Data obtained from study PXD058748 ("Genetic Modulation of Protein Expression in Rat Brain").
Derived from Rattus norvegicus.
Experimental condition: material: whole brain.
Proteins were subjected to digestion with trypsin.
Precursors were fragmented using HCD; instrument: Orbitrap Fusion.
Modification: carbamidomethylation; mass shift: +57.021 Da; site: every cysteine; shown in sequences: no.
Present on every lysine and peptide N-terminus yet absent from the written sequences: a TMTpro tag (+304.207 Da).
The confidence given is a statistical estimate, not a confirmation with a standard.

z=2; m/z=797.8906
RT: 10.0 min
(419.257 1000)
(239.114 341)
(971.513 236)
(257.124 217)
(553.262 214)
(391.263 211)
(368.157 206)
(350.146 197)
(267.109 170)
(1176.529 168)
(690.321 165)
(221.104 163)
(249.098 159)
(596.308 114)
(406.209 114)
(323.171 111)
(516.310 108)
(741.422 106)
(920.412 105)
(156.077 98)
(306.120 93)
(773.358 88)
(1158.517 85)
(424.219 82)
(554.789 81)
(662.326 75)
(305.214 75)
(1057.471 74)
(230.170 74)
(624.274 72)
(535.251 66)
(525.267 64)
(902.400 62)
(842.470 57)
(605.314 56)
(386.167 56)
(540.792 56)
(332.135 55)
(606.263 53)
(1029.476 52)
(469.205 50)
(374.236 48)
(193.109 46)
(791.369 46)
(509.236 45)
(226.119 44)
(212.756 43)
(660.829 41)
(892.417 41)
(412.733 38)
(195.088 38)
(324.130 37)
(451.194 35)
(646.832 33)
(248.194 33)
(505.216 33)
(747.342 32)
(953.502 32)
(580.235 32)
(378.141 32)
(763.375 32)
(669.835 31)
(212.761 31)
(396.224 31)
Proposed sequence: NPPQTEHTEHT, 0.99
Molecular formula: C61[13C]7H104N18[15N]2O24; Calculated monoisotopic mass: 1593.7708 Da; Precursor error: -2.6 ppm; Explained intensity: 67%; Stretches of unproven order: P3-Q4, H10-T11
Fragment annotation:
(419.257 1000) "b1"
(239.114 341) "y2-H2O"
(971.513 236) "b6"
(257.124 217) "y2"
(553.262 214) "internal PPQTE"
(391.263 211) "a1"
(368.157 206) "y3-H2O"
(350.146 197) "unknown"
(267.109 170) "internal EH"
(1176.529 168) "y10"
(690.321 165) "internal PPQTEH"
(221.104 163) "unknown"
(249.098 159) "internal EH-H2O"
(596.308 114) "b8-H2O++"
(406.209 114) "unknown"
(323.171 111) "internal PPQ"
(516.310 108) "b2"
(741.422 106) "b4"
(920.412 105) "unknown"
(156.077 98) "unknown"
(306.120 93) "unknown"
(773.358 88) "unknown"
(1158.517 85) "y10-H2O"
(424.219 82) "internal PPQT"
(554.789 81) "b7++"
(662.326 75) "unknown"
(305.214 75) "tag ion"
(1057.471 74) "unknown"
(230.170 74) "unknown"
(624.274 72) "y5"
(535.251 66) "unknown"
(525.267 64) "unknown"
(902.400 62) "unknown"
(842.470 57) "b5"
(605.314 56) "b8++"
(386.167 56) "y3"
(540.792 56) "unknown"
(332.135 55) "unknown"
(606.263 53) "y5-H2O"
(1029.476 52) "unknown"
(469.205 50) "y4-H2O"
(374.236 48) "unknown"
(193.109 46) "unknown"
(791.369 46) "unknown"
(509.236 45) "unknown"
(226.119 44) "internal PQ"
(212.756 43) "unknown"
(660.829 41) "b9-H2O++"
(892.417 41) "unknown"
(412.733 38) "unknown"
(195.088 38) "unknown"
(324.130 37) "unknown"
(451.194 35) "unknown"
(646.832 33) "unknown"
(248.194 33) "unknown"
(505.216 33) "internal HTEH"
(747.342 32) "unknown"
(953.502 32) "b6-H2O"
(580.235 32) "unknown"
(378.141 32) "unknown"
(763.375 32) "unknown"
(669.835 31) "b9++"
(212.761 31) "unknown"
(396.224 31) "unknown"